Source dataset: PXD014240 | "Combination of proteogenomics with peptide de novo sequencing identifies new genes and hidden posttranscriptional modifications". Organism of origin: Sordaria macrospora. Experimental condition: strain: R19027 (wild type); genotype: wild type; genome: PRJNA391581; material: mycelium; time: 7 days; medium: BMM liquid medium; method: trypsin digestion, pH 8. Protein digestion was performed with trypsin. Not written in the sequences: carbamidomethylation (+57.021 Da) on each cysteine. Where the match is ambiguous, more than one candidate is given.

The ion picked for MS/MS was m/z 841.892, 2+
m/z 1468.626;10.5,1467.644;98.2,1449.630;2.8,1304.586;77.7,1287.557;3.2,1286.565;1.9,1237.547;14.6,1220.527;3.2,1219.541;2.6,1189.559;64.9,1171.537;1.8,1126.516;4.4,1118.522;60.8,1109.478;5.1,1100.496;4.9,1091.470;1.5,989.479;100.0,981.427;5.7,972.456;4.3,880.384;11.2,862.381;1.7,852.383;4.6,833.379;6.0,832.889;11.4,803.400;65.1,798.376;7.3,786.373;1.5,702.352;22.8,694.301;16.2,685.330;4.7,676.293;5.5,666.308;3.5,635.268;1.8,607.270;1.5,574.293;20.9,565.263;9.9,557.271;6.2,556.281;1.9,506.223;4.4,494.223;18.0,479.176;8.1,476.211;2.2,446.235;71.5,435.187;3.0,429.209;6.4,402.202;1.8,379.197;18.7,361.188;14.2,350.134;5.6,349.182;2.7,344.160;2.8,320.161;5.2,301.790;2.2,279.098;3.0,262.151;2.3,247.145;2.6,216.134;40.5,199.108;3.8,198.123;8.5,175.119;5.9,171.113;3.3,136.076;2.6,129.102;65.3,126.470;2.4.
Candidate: SKYDAEWTQQPSSR (confidence 99%)
Modifications: none | Theoretical neutral mass: 1681.7696 Da | Cleavages seen: 13 of 13 | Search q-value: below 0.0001 | Source protein: BRO domain-containing protein 1 (SMACR_01835, A0A8S9A5V3) | Protein positions: 487-500
Explained peaks: {"y1+": 175.119, "y2+": 262.151, "y3+": 349.182, "y4+": 446.235, "y5+": 574.293, "y6+": 702.352, "y7+": 803.400, "y7++": 402.202, "y8+": 989.479, "y9+": 1118.522, "y10+": 1189.559, "y11+": 1304.586, "y12+": 1467.644, "y13++": 798.376, "b2+": 216.134, "b3+": 379.197, "b4+": 494.223, "b5+": 565.263, "b6+": 694.301, "b7+": 880.384, "b8+": 981.427, "b10+": 1237.547, "y4-NH3+": 429.209, "y5-H2O+": 556.281, "y5-NH3+": 557.271, "y6-NH3+": 685.330, "y7-NH3+": 786.373, "y8-NH3+": 972.456, "y11-H2O+": 1286.565, "y11-NH3+": 1287.557, "y12-H2O+": 1449.630, "b2-H2O+": 198.123, "b2-NH3+": 199.108, "b3-H2O+": 361.188, "b4-H2O+": 476.211, "b6-H2O+": 676.293, "b9-H2O+": 1091.470, "b10-H2O+": 1219.541, "b10-NH3+": 1220.527, "a6+": 666.308, "a7+": 852.383, "p-H2O++": 832.889, "p-NH3++": 833.379, "YD internal": 279.098, "YDA internal": 350.134, "YDAE internal": 479.176, "imm Y": 136.076}